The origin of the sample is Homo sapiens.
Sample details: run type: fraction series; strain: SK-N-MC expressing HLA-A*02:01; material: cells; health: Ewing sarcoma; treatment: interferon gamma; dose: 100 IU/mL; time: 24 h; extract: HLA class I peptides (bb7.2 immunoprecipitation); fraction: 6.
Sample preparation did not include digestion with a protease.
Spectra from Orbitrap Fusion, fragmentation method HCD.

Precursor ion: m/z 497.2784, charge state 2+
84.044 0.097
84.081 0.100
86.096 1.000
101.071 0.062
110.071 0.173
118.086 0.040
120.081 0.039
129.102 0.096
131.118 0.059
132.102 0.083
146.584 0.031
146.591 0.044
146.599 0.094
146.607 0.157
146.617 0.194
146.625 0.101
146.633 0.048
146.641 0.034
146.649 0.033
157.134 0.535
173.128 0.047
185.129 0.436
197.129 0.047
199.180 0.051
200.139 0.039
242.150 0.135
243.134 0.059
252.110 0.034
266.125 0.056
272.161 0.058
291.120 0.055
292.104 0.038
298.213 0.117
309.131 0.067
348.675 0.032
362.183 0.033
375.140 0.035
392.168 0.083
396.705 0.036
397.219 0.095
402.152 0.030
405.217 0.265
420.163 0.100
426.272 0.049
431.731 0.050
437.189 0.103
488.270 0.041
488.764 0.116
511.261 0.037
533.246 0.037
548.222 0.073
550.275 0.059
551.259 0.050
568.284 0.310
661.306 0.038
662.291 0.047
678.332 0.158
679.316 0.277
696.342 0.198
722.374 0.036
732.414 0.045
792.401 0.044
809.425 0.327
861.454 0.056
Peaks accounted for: 132.102 is y1 | 397.219 is y3 | 511.261 is y4 | 568.284 is y5 | 696.342 is y6 | 348.675 is y6++ | 809.425 is y7 | 405.217 is y7++ | 185.129 is b2 | 298.213 is b3 | 426.272 is b4 | 431.731 is b8++ | 242.150 is y2-H2O | 243.134 is y2-NH3 | 551.259 is y5-NH3 | 679.316 is y6-NH3 | 792.401 is y7-NH3 | 396.705 is y7-NH3++ | 157.134 is a2 | 488.270 is p-H2O++ | 488.764 is p-NH3++ | 252.110 is internal NH | 266.125 is internal HQ | 309.131 is internal GNH | 437.189 is internal QGNH | 84.044 is immonium Q-NH3 | 86.096 is immonium L/I | 101.071 is immonium Q | 110.071 is immonium H
Proposed peptide: ALLQGNHQI
Conf.: 99%
Molecular formula: C43H72N14O13
Calculated mass: 992.5403 Da
Precursor mass error: +1.9 ppm
Explained intensity: 69%
Backbone bonds with an ion: 6 of 8
Protein: Coatomer subunit alpha (COPA, P53621)
Residues: 681-689
Species: Homo sapiens
Neutral mass: 992.542 Da
Residues the ladder does not order: A1-L2, H7-Q8